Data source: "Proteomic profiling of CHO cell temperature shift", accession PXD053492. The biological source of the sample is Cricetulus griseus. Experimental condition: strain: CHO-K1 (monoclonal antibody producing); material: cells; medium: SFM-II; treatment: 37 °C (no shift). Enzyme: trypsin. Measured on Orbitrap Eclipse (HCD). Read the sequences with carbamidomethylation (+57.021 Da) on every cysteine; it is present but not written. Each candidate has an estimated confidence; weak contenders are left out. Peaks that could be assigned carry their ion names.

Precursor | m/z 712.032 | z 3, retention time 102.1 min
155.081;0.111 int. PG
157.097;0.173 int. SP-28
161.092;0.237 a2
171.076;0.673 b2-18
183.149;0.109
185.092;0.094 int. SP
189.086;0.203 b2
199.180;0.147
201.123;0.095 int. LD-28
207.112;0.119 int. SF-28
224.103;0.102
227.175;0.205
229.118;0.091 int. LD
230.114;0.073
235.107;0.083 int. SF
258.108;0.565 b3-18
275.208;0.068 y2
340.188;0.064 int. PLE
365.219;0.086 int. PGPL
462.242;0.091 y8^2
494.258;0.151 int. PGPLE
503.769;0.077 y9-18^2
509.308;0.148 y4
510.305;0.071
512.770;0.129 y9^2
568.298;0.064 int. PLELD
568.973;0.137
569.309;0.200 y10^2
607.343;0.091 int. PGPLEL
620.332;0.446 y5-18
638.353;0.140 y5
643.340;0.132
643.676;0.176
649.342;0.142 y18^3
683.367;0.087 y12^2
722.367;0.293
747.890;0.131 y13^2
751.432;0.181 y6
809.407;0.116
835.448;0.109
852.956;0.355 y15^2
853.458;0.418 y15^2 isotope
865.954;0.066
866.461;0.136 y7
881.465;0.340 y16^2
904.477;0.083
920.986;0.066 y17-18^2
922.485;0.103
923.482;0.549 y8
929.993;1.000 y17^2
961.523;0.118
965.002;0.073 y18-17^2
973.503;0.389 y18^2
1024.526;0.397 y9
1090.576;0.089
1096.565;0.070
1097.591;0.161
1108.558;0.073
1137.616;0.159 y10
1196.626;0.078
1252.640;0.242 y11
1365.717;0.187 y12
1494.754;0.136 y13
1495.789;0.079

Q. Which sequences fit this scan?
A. STSPGPLELDLTGDLESFKK
Probability: 0.99
Lower-ranked matches: none close